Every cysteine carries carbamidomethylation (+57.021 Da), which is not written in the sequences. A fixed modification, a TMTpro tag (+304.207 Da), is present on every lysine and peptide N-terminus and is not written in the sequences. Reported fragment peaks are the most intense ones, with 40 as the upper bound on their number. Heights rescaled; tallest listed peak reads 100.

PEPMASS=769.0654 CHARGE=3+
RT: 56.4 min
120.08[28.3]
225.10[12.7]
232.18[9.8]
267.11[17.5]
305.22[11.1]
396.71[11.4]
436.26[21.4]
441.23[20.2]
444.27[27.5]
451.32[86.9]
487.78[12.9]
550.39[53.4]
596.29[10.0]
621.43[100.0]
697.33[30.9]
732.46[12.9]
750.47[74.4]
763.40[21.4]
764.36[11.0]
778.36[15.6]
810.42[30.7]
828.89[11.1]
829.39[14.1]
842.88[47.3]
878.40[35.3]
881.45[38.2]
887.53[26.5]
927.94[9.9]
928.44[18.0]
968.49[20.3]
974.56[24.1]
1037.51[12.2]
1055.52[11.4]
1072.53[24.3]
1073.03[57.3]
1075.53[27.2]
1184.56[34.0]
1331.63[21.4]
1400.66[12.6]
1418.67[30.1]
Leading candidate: MCTLASSEFSHEAVK - 99%
Modified residues: only the fixed ones
Calculated mass: 2304.1739 Da
Share of listed intensity explained: 83%
Bonds covered: 14 of 14
Cleavage: one end was not made by the enzyme
Annotated peaks:
immonium F 120.08
int SH 225.10
int HE 267.11
whole tag 305.22
b1 436.26
y5++ 444.27
y1 451.32
y6++ 487.78
y2 550.39
b2 596.29
y3 621.43
b3 697.33
y4-H2O 732.46
y4 750.47
parent-NH3+++ 763.40
b11++ 778.36
b4 810.42
b12++ 842.88
b13++ 878.40
b5 881.45
y5 887.53
b14++ 927.94
b14++ M+1 928.44
b6 968.49
y6 974.56
b7-H2O 1037.51
b7 1055.52
b8 1184.56
b9 1331.63
b10-H2O 1400.66
b10 1418.67

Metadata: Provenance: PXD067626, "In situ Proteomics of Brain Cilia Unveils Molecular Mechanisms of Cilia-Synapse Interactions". Sampled organism(s): Mus musculus. Protease: trypsin. Fragmentation: HCD.